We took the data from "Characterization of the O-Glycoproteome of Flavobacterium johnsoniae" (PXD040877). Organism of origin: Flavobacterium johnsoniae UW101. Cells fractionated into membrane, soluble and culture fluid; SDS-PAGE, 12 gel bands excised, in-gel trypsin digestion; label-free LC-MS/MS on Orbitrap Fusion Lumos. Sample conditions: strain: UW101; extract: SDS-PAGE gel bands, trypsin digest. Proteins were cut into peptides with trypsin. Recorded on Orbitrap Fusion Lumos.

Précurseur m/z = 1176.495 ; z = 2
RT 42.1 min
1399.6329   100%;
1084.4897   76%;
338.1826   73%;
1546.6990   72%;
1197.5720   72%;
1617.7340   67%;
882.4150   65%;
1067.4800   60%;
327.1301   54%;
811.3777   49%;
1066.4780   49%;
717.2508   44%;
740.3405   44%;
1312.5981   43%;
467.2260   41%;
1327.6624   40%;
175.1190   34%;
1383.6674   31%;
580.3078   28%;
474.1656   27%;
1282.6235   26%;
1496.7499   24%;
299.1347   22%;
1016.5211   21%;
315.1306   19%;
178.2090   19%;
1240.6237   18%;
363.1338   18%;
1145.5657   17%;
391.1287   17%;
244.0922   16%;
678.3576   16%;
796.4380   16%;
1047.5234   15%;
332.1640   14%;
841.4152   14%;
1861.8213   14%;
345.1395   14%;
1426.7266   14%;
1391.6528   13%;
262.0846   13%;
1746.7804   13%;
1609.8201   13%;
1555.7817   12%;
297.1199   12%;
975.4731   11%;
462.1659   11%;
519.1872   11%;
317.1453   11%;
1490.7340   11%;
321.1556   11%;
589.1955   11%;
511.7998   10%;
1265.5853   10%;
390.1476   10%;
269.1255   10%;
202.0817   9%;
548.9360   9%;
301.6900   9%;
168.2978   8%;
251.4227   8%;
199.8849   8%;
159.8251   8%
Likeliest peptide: ESGAM[Oxidation]NEAFSDIW[Oxidation]AAC[Carbamidomethyl]IEYR (0.90)
Explained intensity: 71%
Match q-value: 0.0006
Protein's organism: Flavobacterium johnsoniae
Measured neutral mass: 2350.975 Da
Residues the ladder does not order: E1-A4, M5-N6
Explained peaks:
1399.6329	y11
1084.4897	y8
338.1826	y2
1546.6990	y12
1197.5720	y9
1617.7340	y13
882.4150	y7
1067.4800	y8-H2O 13C
327.1301	b4-H2O
811.3777	y6
1066.4780	y8-H2O
717.2508	b7-H2O
740.3405	y5
1312.5981	y10
467.2260	y3
175.1190	y1
580.3078	y4
474.1656	b5-H2O
315.1306	internal NEA
363.1338	internal SGAM[Oxidation]
391.1287	internal M[Oxidation]NE
244.0922	internal NE
345.1395	b4
262.0846	internal M[Oxidation]N
1746.7804	y14
297.1199	internal NEA-H2O
462.1659	internal AM[Oxidation]NE
317.1453	a4
321.1556	y2-NH3
589.1955	b6-NH3
390.1476	internal GAM[Oxidation]N